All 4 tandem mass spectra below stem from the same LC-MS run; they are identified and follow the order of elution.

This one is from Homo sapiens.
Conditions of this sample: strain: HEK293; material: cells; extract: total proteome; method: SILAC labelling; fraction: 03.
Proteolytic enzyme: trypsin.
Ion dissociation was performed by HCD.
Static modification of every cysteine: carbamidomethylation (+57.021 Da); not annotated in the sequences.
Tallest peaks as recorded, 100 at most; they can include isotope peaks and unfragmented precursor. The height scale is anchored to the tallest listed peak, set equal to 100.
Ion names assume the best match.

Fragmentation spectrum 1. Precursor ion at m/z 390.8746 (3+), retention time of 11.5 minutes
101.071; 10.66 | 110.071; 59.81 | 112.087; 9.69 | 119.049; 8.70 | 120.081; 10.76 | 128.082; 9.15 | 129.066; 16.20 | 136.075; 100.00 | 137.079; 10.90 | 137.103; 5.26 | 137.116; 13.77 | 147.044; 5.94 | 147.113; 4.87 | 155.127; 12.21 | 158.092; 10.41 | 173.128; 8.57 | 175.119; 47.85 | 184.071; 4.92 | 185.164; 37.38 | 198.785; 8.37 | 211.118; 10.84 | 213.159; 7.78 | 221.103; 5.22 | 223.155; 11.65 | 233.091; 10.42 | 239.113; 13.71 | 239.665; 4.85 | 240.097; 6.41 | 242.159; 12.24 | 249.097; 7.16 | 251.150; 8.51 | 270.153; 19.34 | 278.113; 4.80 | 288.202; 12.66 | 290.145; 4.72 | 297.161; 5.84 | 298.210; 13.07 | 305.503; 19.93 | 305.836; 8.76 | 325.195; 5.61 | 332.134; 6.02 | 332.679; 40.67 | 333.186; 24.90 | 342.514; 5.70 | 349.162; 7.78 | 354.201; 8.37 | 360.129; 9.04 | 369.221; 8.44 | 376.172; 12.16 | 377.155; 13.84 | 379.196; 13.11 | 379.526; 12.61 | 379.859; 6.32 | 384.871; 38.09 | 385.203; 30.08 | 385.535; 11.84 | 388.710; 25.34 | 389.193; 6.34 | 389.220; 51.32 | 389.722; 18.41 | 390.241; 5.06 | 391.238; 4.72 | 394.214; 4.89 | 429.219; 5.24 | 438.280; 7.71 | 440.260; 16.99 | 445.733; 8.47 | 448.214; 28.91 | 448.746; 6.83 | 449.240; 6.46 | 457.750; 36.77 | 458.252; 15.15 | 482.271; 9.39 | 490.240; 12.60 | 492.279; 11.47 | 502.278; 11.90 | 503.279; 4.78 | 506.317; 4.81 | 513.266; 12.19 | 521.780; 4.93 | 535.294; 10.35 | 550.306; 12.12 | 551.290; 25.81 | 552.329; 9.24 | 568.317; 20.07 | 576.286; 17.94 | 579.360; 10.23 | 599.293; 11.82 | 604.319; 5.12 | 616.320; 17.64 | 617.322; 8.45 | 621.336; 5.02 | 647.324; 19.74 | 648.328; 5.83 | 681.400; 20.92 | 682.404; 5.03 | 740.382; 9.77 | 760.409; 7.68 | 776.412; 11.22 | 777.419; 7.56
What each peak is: 175.119 is y1+ +R | 290.145 is y2+ +D | 297.161 is y4++ +FR | 332.679 is y5++ +A | 389.220 is y6++ +L | 457.750 is y7++ +H | 305.503 is y7+++ | 521.780 is y8++ +Q | 158.092 is y1-NH3+ | 429.219 is y3-NH3+ | 576.286 is y4-NH3+ | 647.324 is y5-NH3+ | 760.409 is y6-NH3+ | 448.746 is y7-H2O++ | 449.240 is y7-NH3++ | 513.266 is y8-NH3++ | 239.113 is b2-H2O+ | 240.097 is b2-NH3+ | 376.172 is b3-H2O+ | 377.155 is b3-NH3+ | 490.240 is b4-NH3+ | 101.071 is a1+ | 384.871 is p-H2O+++ | 110.071 is imm H | 112.087 is imm R-NH3 | 120.081 is imm F | 305.836 is y7+++ isotope | 385.203 is p-H2O+++ isotope | 385.535 is p-H2O+++ 2nd isotope | 389.722 is y6++ isotope | 458.252 is y7++ isotope | 648.328 is y5-NH3+ isotope
Best hit: QQHLAFRDR
How sure: 99%
Residues whose order the peaks leave open: F6-R7

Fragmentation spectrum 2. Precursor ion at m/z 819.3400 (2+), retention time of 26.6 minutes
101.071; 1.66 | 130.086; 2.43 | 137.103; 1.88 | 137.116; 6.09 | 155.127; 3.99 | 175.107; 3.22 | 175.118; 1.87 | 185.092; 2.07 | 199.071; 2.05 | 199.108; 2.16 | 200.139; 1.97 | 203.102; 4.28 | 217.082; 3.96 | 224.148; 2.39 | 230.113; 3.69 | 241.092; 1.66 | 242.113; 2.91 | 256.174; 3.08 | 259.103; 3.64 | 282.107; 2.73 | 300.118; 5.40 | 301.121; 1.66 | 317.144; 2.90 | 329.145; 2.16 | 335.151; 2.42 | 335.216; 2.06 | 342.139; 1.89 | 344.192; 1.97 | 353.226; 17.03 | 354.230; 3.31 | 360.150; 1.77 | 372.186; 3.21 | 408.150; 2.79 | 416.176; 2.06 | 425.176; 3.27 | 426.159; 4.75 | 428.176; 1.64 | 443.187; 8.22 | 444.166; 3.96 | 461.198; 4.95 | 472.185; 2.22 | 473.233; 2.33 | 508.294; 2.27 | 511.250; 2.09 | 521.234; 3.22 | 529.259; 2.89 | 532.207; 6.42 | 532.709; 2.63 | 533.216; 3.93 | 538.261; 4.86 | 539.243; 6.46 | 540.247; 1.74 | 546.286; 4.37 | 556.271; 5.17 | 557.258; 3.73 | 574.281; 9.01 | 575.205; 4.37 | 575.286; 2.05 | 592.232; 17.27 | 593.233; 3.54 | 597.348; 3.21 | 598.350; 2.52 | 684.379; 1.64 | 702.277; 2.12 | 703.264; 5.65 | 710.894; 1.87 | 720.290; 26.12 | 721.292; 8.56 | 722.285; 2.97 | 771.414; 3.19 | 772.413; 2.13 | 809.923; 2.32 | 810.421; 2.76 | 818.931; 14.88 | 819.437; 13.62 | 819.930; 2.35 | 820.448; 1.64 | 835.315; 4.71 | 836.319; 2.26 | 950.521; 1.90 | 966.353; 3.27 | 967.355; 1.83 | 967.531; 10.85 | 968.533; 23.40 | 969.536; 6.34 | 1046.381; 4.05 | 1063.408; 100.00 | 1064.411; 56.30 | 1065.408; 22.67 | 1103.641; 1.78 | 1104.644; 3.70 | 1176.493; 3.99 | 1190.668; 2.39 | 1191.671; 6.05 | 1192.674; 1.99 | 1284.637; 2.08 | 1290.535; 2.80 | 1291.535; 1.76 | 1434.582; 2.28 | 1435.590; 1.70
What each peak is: 175.118 is y1+ +R | 335.151 is y2+ +C | 592.232 is y4+ +PC | 720.290 is y5+ +Q | 835.315 is y6+ +D | 966.353 is y7+ +M | 1063.408 is y8+ +P | 532.207 is y8++ | 1176.493 is y9+ +I | 1290.535 is y10+ +N | 1434.582 is y12+ +GS | 203.102 is b2+ +TT | 461.198 is b5+ +GSN | 574.281 is b6+ +I | 575.205 is y4-NH3+ | 703.264 is y5-NH3+ | 1046.381 is y8-NH3+ | 185.092 is b2-H2O+ | 242.113 is b3-H2O+ | 329.145 is b4-H2O+ | 443.187 is b5-H2O+ | 556.271 is b6-H2O+ | 557.258 is b6-NH3+ | 175.107 is a2+ | 546.286 is a6+ | 241.092 is internal-GSN-H2O | 259.103 is internal-GSN | 360.150 is internal-TGSN | 372.186 is internal-GSNI | 472.185 is internal-PMDQ | 101.071 is imm Q | 532.709 is y8++ isotope | 575.286 is b6+ isotope | 593.233 is y4+ isotope | 721.292 is y5+ isotope | 836.319 is y6+ isotope | 967.355 is y7+ isotope | 1064.411 is y8+ isotope | 1065.408 is y8+ 2nd isotope | 1291.535 is y10+ isotope | 1435.590 is y12+ isotope
Best hit: TTGSNIPMDQPCCR at M+1
How sure: 90%
Residues whose order the peaks leave open: G3-S4, P11-C12

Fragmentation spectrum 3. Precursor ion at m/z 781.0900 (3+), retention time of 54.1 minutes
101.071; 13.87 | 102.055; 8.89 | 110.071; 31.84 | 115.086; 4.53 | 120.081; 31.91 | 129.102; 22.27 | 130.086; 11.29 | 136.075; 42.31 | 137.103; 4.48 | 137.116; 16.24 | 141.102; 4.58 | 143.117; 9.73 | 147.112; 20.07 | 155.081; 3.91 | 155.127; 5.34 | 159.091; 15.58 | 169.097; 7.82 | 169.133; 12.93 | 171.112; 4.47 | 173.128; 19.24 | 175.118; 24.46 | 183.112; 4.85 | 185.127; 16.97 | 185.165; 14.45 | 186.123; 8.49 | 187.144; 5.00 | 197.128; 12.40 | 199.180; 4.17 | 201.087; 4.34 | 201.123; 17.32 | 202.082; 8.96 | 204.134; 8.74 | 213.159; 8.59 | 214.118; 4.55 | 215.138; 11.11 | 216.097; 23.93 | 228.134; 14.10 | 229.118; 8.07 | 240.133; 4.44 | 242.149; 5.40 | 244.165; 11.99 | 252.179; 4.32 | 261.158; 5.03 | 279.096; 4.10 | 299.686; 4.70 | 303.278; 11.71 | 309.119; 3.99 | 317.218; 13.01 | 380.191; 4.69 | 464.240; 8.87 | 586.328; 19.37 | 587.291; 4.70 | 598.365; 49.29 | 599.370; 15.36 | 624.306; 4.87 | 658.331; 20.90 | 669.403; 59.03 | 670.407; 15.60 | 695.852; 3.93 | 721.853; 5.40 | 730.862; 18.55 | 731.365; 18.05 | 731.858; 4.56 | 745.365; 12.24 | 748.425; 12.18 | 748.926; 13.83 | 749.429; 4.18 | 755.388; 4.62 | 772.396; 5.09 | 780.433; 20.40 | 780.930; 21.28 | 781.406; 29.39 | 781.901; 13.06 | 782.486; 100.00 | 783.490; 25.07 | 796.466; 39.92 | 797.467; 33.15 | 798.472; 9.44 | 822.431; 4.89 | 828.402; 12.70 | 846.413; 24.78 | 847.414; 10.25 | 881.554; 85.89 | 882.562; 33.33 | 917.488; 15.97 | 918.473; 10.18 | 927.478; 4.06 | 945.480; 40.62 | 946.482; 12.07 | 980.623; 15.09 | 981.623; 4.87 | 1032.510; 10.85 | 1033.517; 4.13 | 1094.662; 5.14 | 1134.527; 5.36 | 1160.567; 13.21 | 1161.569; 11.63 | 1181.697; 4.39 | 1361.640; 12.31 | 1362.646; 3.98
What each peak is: 175.118 is y1+ +R | 598.365 is y6+ | 299.686 is y6++ | 669.403 is y7+ +A | 881.554 is y9+ +VI | 980.623 is y10+ +V | 1094.662 is y11+ +N | 1181.697 is y12+ +S | 748.425 is y15++ +VSQ | 587.291 is b5+ | 658.331 is b6+ +A | 745.365 is b7+ +S | 846.413 is b8+ +T | 945.480 is b9+ +V | 1032.510 is b10+ +S | 1160.567 is b11+ +Q | 624.306 is b12++ +S | 1361.640 is b13+ +N | 730.862 is b14++ +V | 828.402 is b8-H2O+ | 927.478 is b9-H2O+ | 464.240 is b9-H2O++ | 721.853 is b14-H2O++ | 917.488 is a9+ | 240.133 is internal-APA | 101.071 is imm Q | 102.055 is imm E | 599.370 is y6+ isotope | 670.407 is y7+ isotope | 731.365 is b14++ isotope | 748.926 is y15++ isotope | 749.429 is y15++ 2nd isotope | 847.414 is b8+ isotope | 882.562 is y9+ isotope | 946.482 is b9+ isotope | 981.623 is y10+ isotope | 1033.517 is b10+ isotope | 1161.569 is b11+ isotope | 1362.646 is b13+ isotope
Best hit: REGMLASTVSQSNVVIAPAAIAR
How sure: 99%
Residues whose order the peaks leave open: R1-L5, V15-I16, P18-A22

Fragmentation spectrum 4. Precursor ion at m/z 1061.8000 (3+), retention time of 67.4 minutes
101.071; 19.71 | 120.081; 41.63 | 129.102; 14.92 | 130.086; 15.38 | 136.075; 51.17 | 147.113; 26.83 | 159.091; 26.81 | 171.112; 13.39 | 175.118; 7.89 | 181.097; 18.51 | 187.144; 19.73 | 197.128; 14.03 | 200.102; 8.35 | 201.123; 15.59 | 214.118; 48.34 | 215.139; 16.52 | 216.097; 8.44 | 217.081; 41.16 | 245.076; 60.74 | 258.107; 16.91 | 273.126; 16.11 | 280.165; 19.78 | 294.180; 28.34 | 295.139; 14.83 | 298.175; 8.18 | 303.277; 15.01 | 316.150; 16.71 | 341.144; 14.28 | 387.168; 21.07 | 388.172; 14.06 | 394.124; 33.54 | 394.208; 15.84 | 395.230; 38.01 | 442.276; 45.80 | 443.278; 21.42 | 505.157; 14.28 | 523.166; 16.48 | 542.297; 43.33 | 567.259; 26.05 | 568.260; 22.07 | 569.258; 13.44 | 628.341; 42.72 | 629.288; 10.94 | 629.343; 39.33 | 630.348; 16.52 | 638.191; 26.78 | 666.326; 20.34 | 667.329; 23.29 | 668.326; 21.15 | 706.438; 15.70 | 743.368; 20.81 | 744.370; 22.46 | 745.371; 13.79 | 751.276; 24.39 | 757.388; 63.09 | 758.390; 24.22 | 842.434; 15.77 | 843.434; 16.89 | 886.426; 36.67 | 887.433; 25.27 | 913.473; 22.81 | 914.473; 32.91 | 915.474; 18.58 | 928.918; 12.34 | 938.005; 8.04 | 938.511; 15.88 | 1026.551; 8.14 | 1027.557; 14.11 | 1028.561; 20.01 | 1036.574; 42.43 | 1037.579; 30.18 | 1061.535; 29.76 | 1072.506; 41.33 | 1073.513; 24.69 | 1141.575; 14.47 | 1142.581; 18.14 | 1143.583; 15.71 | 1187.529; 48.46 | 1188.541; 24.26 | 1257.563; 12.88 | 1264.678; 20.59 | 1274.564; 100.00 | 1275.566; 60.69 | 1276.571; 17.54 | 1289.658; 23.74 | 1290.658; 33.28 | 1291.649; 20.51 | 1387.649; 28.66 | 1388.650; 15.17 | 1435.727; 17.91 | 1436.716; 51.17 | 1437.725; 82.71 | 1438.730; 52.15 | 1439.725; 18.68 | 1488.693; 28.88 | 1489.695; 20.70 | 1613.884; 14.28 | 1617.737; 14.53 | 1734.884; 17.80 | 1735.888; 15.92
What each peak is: 147.113 is y1+ +K | 294.180 is y2+ +F | 395.230 is y3+ +T | 542.297 is y4+ +F | 757.388 is y6+ +SQ | 886.426 is y7+ +E | 1072.506 is y8+ +W | 1187.529 is y9+ +D | 1274.564 is y10+ +S | 1387.649 is y11+ +L | 1488.693 is y12+ +T | 1617.737 is y13+ +E | 245.076 is b2+ +DE | 523.166 is b4+ +YD | 638.191 is b5+ +D | 751.276 is b6+ +L | 129.102 is y1-H2O+ | 130.086 is y1-NH3+ | 928.918 is y15-NH3++ | 505.157 is b4-H2O+ | 217.081 is a2+ | 187.144 is internal-LT-CO | 197.128 is internal-LT-H2O | 200.102 is internal-AQ | 201.123 is internal-LS | 215.139 is internal-LT | 216.097 is internal-SQ | 258.107 is internal-QE | 316.150 is internal-DLS | 394.124 is internal-YDD | 101.071 is imm Q | 120.081 is imm F | 136.075 is imm Y | 159.091 is imm W | 758.390 is y6+ isotope | 887.433 is y7+ isotope | 1073.513 is y8+ isotope | 1188.541 is y9+ isotope | 1275.566 is y10+ isotope | 1276.571 is y10+ 2nd isotope | 1388.650 is y11+ isotope | 1489.695 is y12+ isotope
Best hit: DEYDDLSDLTAAQQETLSDWESQFTFK at M+1
How sure: 85%
Residues whose order the peaks leave open: D1-E2, Y3-D4, S7-Q14, S22-Q23